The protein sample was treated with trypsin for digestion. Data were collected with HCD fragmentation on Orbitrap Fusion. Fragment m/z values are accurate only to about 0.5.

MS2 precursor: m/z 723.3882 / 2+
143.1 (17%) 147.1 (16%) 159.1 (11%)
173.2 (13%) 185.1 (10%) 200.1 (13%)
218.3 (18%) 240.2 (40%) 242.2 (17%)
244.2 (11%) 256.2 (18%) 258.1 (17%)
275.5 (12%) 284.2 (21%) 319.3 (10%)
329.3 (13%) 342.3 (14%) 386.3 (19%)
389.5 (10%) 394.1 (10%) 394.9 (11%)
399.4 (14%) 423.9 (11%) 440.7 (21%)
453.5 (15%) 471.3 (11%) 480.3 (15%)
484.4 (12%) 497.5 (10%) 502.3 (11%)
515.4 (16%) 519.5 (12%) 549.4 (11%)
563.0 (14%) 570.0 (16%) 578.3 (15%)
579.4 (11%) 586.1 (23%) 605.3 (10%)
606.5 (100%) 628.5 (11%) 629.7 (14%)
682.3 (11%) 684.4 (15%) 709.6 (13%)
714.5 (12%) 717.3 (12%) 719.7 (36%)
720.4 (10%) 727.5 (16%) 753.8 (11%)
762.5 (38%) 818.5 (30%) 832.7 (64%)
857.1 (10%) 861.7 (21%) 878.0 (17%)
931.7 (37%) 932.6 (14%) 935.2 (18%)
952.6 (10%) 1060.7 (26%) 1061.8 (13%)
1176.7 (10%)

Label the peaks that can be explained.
[(147.1, "y1"), (218.3, "y2"), (549.4, "y5"), (606.5, "y6"), (719.7, "y7"), (832.7, "y8"), (931.7, "y9"), (1060.7, "y10"), (258.1, "b3"), (386.3, "b4"), (515.4, "b5"), (727.5, "b7"), (240.2, "b3-18"), (497.5, "b5-18"), (709.6, "b7-18"), (714.5, "prec-18^2+"), (932.6, "y9 iso1"), (1061.8, "y10 iso1")]

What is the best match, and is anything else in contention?
GSIQEVLLGAEMAK
P(correct): 0.99

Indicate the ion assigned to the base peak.
The ion observed at m/z 606.5 is y6. It represents the last 6 residues (GAEMAK), charge 1+.